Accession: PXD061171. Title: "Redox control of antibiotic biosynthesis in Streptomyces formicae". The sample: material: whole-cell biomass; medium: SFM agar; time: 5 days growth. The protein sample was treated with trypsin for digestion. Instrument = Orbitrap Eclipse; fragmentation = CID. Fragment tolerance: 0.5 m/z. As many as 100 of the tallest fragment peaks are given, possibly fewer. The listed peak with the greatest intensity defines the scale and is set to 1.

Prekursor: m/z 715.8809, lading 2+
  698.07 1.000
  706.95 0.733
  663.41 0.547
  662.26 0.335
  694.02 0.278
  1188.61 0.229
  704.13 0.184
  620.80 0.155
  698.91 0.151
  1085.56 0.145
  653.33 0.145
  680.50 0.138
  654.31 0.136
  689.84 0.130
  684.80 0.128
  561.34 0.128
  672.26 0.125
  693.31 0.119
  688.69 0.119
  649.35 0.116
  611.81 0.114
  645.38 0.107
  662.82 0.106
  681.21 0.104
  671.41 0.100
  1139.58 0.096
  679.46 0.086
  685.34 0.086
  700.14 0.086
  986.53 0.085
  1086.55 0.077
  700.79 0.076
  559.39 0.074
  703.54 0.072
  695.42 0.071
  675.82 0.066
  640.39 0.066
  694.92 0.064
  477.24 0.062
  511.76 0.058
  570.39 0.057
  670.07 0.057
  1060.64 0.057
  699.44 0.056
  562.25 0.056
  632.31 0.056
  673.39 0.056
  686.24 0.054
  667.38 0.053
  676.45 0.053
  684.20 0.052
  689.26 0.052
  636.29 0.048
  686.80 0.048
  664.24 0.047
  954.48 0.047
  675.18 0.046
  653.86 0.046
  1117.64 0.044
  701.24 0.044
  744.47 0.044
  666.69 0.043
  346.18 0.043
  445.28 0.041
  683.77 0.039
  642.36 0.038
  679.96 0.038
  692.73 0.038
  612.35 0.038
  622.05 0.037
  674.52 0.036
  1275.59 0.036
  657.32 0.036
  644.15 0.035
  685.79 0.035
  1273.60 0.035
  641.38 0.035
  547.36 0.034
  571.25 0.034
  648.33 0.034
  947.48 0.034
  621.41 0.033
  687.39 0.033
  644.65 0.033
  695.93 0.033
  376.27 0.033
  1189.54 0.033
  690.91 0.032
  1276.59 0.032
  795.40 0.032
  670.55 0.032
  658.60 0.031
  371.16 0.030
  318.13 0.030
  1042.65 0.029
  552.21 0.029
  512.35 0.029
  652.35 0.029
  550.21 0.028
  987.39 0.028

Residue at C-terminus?
The residue is serine (S).

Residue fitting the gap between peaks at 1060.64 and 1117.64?
Spacing 57.00 -> glycine (G), residue mass 57.02.

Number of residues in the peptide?
Residue count: 13.

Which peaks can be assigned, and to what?
371.16 y4, 954.48 y11, 376.27 b1, 477.24 b2, 645.38 b4, 947.48 b8, 1060.64 b9, 1117.64 b10, 1188.61 b11, 663.41 b12^2, 1042.65 b9-18, 706.95 precursor-18^2, 1189.54 b11 13C

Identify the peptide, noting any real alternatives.
[TMTpro]-ATPAASGSLGAHS
Chance of being right: 98%

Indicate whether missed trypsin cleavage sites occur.
Zero.